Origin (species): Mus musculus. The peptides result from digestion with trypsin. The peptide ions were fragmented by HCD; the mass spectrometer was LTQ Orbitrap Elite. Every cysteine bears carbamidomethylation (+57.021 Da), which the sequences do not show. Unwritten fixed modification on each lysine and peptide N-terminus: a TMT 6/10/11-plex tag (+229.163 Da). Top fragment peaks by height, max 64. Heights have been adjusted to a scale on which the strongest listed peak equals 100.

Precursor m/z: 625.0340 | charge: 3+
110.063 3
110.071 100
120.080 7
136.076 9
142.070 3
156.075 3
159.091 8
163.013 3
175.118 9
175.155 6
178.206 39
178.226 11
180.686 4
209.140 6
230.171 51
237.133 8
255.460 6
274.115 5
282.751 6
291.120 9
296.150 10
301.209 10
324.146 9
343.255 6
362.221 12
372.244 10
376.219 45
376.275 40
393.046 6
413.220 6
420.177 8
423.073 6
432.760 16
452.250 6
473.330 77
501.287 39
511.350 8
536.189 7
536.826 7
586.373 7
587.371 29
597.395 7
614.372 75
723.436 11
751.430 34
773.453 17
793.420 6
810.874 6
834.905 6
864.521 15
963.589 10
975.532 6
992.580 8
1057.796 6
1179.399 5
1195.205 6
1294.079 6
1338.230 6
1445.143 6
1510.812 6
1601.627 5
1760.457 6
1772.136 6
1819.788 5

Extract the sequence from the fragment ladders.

In neutral form, the 3+ precursor at m/z 625.0340 has a mass of 1872.080 Da.

y-ion ladder, read starting at the C-terminus, from H2O plus a proton (19.018):
y1 376.275: +357.257 = K(+229.16)
y2 473.330: +97.055 = P
y3 587.371: +114.041 = N
y4 773.453: +186.082 = W
How far from the last y ion to MH+? 1099.63 = a gap, left open

Starting from a proton (1.007), the b series reads from the N-terminus:
b1 301.209: +300.202 = A with the terminal +229.16
b2 372.244: +71.035 = A
b3 501.287: +129.043 = E
b4 614.372: +113.085 = L/I
b5 751.430: +137.058 = H
b6 864.521: +113.091 = L/I
b7 963.589: +99.068 = V

b 963.589 plus y 773.453 differs from the neutral mass plus two protons by 137.05 = H

Spectrum assigned to AAELHLVHWNPK (calc. 1872.078 Da). The mass differences alone cannot distinguish L from I.

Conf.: confident
Assignments: 110.071 imm(H), 159.091 imm(W), 209.140 internal VH-CO, 230.171 tag ion, 237.133 internal VH, 296.150 internal HW-CO, 301.209 b1, 324.146 internal HW, 372.244 b2, 376.219 b5++, 376.275 y1, 432.760 b6++, 473.330 y2, 501.287 b3, 586.373 a4, 587.371 y3, 614.372 b4, 723.436 a5, 751.430 b5, 773.453 y4, 864.521 b6, 963.589 b7